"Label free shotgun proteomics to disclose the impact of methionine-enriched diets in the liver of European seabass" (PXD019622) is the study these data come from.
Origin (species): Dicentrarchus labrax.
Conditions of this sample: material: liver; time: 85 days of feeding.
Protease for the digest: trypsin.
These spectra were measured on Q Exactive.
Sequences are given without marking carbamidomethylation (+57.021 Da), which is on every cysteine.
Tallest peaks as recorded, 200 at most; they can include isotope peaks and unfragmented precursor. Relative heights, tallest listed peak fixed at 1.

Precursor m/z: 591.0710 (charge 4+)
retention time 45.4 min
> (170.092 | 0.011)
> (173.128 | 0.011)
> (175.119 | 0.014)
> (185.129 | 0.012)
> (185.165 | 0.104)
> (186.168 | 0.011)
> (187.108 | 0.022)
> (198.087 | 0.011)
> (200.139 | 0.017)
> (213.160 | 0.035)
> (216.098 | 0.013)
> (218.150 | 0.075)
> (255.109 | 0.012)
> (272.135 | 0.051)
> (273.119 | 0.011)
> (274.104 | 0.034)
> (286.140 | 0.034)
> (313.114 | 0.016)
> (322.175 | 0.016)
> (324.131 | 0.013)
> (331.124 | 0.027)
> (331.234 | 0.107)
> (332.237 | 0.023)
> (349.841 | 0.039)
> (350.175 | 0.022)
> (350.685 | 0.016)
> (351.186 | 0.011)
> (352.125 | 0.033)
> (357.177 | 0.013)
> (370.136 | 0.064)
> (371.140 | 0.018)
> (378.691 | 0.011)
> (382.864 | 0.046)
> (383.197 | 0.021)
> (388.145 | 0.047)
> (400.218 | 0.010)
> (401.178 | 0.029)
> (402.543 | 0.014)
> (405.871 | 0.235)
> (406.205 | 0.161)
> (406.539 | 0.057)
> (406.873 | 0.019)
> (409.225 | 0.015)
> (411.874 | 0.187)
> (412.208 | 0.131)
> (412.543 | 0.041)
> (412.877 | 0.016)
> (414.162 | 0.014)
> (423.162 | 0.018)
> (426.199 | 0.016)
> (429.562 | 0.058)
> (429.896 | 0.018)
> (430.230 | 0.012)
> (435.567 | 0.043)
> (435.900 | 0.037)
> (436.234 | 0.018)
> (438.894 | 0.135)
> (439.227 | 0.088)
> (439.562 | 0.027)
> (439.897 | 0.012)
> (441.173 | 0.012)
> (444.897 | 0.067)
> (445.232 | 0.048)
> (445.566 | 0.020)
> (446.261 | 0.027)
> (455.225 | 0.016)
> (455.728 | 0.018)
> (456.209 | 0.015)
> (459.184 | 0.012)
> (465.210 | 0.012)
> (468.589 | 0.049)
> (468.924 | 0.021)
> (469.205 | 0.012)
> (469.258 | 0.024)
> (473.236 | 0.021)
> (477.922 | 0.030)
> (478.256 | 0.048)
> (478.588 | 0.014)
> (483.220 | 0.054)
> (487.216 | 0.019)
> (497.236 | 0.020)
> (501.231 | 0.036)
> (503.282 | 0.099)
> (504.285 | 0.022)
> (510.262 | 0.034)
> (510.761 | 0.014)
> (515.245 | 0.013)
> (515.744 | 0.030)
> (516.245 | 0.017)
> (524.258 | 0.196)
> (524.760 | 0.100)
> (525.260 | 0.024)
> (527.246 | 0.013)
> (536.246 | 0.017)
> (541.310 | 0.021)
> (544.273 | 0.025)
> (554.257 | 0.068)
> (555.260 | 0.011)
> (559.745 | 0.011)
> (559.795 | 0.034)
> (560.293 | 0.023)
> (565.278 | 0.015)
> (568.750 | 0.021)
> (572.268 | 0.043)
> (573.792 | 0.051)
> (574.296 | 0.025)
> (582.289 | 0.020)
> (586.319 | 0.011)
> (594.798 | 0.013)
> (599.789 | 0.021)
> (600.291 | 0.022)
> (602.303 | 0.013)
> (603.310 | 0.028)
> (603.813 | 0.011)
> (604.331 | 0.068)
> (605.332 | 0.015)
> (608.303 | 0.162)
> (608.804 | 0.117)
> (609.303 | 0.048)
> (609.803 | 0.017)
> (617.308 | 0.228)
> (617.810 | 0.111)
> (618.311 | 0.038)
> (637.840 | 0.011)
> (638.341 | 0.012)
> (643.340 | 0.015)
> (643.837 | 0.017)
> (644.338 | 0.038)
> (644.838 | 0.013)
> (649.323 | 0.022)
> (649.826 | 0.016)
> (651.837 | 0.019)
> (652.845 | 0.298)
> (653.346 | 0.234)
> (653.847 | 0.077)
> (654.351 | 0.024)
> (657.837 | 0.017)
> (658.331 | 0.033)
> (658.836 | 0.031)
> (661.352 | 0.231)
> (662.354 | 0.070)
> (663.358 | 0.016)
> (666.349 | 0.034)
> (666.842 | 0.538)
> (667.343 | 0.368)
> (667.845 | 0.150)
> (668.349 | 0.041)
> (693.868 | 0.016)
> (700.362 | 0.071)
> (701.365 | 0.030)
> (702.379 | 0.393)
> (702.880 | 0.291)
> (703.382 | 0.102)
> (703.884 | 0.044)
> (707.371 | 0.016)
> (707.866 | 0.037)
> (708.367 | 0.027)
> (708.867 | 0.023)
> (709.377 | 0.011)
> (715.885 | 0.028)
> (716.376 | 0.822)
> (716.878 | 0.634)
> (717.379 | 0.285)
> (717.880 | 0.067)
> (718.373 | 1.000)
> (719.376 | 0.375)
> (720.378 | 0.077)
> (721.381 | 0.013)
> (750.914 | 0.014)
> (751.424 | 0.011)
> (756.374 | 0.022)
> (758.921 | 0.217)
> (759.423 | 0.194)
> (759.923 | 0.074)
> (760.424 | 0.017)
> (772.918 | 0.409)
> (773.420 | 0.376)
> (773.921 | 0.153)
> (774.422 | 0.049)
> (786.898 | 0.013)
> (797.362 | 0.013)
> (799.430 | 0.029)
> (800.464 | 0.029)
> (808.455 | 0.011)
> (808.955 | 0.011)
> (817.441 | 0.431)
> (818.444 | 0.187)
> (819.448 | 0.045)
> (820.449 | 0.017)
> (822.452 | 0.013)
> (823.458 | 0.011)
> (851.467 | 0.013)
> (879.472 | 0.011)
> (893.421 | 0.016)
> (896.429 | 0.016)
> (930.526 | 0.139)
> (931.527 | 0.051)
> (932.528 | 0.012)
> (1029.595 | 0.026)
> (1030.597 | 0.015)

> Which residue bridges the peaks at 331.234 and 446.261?
Observed difference: 115.027. Matching residue: aspartate (D). Residue mass: 115.027.

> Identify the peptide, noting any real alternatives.
RDEAQRPGHVSVVIVGGTGDLAK
Probability correct: 99%

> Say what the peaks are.
218.150: y2, 331.234: y3, 446.261: y4, 503.282: y5, 604.331: y6, 661.352: y7, 718.373: y8, 817.441: y9, 409.225: y9^2, 930.526: y10, 1029.595: y11, 272.135: b2, 401.178: b3, 756.374: b6, 378.691: b6^2, 455.728: b8^2, 524.258: b9^2, 349.841: b9^3, 573.792: b10^2, 382.864: b10^3, 617.308: b11^2, 411.874: b11^3, 666.842: b12^2, 444.897: b12^3, 716.376: b13^2, 477.922: b13^3, 772.918: b14^2, 822.452: b15^2, 879.472: b17^2, 200.139: y2-18, 586.319: y6-18, 643.340: y7-18, 322.175: y7-18^2, 700.362: y8-18, 350.685: y8-18^2, 799.430: y9-18, 400.218: y9-18^2, 255.109: b2-17, 893.421: b8-17, 515.744: b9-17^2, 565.278: b10-17^2, 608.303: b11-18^2, 657.837: b12-18^2, 658.331: b12-17^2, 707.371: b13-18^2, 707.866: b13-17^2, 185.129: internal-LA, 185.165: internal-VI-28, 187.108: internal-VS, 198.087: internal-GGT-18, 213.160: internal-VI, 216.098: internal-GGT, 273.119: internal-GGTG, 274.104: internal-TGD, 286.140: internal-GDL, 331.124: internal-GTGD, 357.177: internal-GDLA, 186.168: internal-VI-28 iso1, 332.237: y3 iso1, 350.175: b9^3 iso1, 351.186: y8-18^2 iso1, 383.197: b10^3 iso1, 412.208: b11^3 iso1, 412.543: b11^3 iso2, 412.877: b11^3 iso3, 445.232: b12^3 iso1, 445.566: b12^3 iso2, 478.256: b13^3 iso1, 478.588: b13^3 iso2, 504.285: y5 iso1, 516.245: b9-17^2 iso1, 524.760: b9^2 iso1, 525.260: b9^2 iso2, 574.296: b10^2 iso1, 605.332: y6 iso1, 608.804: b11-18^2 iso1, 609.303: b11-18^2 iso2, 609.803: b11-18^2 iso3, 617.810: b11^2 iso1, 618.311: b11^2 iso2, 658.836: b12-17^2 iso1, 662.354: y7 iso1, 663.358: y7 iso2, 667.343: b12^2 iso1, 667.845: b12^2 iso2, 668.349: b12^2 iso3, 701.365: y8-18 iso1, 708.367: b13-17^2 iso1, 708.867: b13-17^2 iso2, 716.878: b13^2 iso1, 717.379: b13^2 iso2, 717.880: b13^2 iso3, 719.376: y8 iso1, 720.378: y8 iso2, 721.381: y8 iso3, 773.420: b14^2 iso1, 773.921: b14^2 iso2, 774.422: b14^2 iso3, 818.444: y9 iso1, 819.448: y9 iso2, 820.449: y9 iso3, 931.527: y10 iso1, 932.528: y10 iso2, 1030.597: y11 iso1

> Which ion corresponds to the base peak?
The m/z 718.373 peak is y8, meaning the last 8 residues (GGTGDLAK), charge 1+.

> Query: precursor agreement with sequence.
Calculated m/z: 591.0713; error: -0.5 ppm.

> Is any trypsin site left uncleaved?
1, C-terminal to R1.

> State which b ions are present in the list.
b2, b3, b6, b8, b9, b10, b11, b12, b13, b14, b15 and b17.